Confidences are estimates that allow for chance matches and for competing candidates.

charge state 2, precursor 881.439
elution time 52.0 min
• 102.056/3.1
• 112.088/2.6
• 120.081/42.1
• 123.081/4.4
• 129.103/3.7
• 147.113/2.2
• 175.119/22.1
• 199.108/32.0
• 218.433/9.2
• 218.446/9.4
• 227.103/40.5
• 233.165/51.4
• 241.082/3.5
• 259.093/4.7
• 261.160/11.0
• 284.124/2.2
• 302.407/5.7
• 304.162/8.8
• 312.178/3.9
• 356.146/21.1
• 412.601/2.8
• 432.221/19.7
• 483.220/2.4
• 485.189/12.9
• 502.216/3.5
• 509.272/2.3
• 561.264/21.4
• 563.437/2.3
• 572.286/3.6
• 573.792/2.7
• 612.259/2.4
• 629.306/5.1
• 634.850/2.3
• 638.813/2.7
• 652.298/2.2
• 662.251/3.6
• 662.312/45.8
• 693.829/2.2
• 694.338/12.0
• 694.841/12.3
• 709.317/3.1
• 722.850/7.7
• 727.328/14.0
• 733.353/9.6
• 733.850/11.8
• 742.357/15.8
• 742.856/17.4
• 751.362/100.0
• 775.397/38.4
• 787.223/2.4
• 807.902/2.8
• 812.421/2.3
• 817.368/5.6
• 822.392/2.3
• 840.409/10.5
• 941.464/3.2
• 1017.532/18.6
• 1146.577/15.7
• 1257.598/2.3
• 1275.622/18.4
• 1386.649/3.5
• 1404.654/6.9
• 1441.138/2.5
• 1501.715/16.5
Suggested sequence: FLPEEEK[GG]LTEQER
ID confidence: very high, 99%
Mods: a diglycine remnant of ubiquitin on K7
Formula: C76H120N20O28
Share of listed intensity explained: 81%
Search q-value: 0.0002
From protein: KIF-binding protein (KIFBP, Q96EK5)
Species: Homo sapiens
Precursor neutral mass: 1760.863 Da
Matched peaks: 102.056 = imm. E; 112.088 = imm. R-NH3; 120.081 = imm. F; 175.119 = y1; 199.108 = int. PE-CO; 227.103 = int. PE; 233.165 = a2; 241.082 = int. EE-H2O; 259.093 = int. EE; 261.160 = b2; 304.162 = y2; 356.146 = int. PEE; 432.221 = y3; 485.189 = int. PEEE; 509.272 = y7^2; 561.264 = y4; 573.792 = y8^2; 629.306 = y9-H2O^2; 662.312 = y5; 693.829 = y10-H2O^2; 727.328 = b6-H2O; 742.357 = y11-H2O^2; 742.856 = y11-H2O^2+i; 751.362 = y11^2; 775.397 = y6; 807.902 = y12^2; 840.409 = int. PEEEK[GG]L; 1017.532 = y7; 1146.577 = y8; 1275.622 = y9; 1386.649 = y10-H2O; 1404.654 = y10; 1501.715 = y11

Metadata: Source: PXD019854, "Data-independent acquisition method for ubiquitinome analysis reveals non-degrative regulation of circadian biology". The analysed material came from Homo sapiens. Sample conditions: strain: U2OS; material: cells; treatment: MG132 (proteasome inhibitor); dose: 10 µM; time: 4 h; medium: DMEM with 10% fetal bovine serum; extract: diGly (K-ε-GG) antibody enrichment; fraction: pool P1. The digest was prepared with trypsin. Acquisition details: instrument Q Exactive, fragmentation HCD.